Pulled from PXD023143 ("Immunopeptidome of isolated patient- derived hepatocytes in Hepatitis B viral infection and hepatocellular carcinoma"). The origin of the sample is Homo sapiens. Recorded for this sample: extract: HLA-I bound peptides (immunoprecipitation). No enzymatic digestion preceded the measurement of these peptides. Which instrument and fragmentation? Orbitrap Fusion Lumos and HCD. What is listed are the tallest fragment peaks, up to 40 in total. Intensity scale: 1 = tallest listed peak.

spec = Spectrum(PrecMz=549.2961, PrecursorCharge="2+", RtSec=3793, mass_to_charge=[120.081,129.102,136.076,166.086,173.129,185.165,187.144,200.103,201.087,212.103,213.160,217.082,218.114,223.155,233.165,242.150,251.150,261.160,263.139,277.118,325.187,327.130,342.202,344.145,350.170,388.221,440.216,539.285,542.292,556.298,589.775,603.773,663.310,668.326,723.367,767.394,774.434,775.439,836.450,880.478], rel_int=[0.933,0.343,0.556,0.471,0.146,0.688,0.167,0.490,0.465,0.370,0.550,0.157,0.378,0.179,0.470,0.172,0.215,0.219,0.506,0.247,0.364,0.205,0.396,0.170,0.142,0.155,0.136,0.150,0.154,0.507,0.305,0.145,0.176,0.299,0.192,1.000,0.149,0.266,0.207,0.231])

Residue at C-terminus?
It is alanine (A).

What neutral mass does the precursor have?
That works out to 1096.578 Da: (m/z − 1.00728) × 2.

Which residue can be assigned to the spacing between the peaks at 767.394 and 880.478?
The peaks are 113.084 apart, matching leucine or isoleucine (L/I) with residue mass 113.084.

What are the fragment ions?
218.114 (y2+ +QA), 542.292 (y5+ +PNI), 213.160 (b2+ +VL), 342.202 (b3+ +E), 556.298 (b5+ +VD), 767.394 (b7+ +PN), 880.478 (b8+ +I), 200.103 (y2-H2O+), 201.087 (y2-NH3+), 185.165 (a2+), 325.187 (PNI internal), 327.130 (DPN internal), 344.145 (EVD internal), 440.216 (DPNI internal)

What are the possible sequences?
VLEVDPNIQA (0.99)